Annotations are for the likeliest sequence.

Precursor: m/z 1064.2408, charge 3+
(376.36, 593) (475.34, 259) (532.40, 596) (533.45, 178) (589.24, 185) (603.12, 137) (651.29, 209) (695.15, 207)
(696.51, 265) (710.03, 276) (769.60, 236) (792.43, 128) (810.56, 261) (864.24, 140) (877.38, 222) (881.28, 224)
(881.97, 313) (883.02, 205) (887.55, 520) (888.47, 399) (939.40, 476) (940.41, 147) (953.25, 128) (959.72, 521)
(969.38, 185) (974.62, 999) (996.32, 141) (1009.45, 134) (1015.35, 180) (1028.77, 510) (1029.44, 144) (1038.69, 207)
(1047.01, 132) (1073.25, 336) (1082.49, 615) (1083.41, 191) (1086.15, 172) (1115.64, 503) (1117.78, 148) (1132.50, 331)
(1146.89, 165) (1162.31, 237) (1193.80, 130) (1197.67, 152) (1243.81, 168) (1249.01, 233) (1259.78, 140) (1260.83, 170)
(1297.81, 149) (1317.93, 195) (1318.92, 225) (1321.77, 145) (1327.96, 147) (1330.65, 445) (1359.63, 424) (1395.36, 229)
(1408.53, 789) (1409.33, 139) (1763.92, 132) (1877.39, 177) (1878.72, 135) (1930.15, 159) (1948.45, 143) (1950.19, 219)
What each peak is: {"y1": 376.36, "y2": 475.34, "y3": 532.40, "y5": 810.56, "y7": 1028.77, "y8": 1115.64, "y9": 1243.81, "b8": 1132.50, "b10": 1318.92, "b14": 1763.92, "b15^2+": 939.40, "b16^2+": 974.62, "b17^2+": 1038.69, "b18^2+": 1082.49, "b21^2+": 1249.01, "b22^2+": 1330.65, "b24^2+": 1408.53, "y5-18": 792.43, "y10-17": 1297.81, "y12-18^2+": 769.60, "b16-18": 1930.15, "b18-18^2+": 1073.25, "b19-18^2+": 1146.89, "y3 M+1": 533.45}
Putative peptide: [+229.1629]-LFVAN[+0.9840]LPFSVTSEQLAQSFADYGVK[+229.1629], 45%; [+229.1629]-LFVANLPFSVTSEQ[+0.9840]LAQSFADYGVK[+229.1629], 45%
Localization is not certain.
Source protein: Glycine-rich RNA binding protein (PAPYR_9071, A0ABQ8U990)
Taxon: Paratrimastix pyriformis

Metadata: In terms of species, the sample is from Paratrimastix pyriformis. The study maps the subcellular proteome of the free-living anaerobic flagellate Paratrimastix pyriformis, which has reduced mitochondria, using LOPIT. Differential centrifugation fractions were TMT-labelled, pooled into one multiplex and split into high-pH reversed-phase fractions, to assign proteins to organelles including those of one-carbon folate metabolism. Conditions of this sample: material: cells; tmt channels: differential centrifugation subcellular fractions (LOPIT). Enzymatic digestion was performed using trypsin. Which instrument and fragmentation? Orbitrap Fusion and CID. MS2 resolution: low (0.5 m/z tolerance).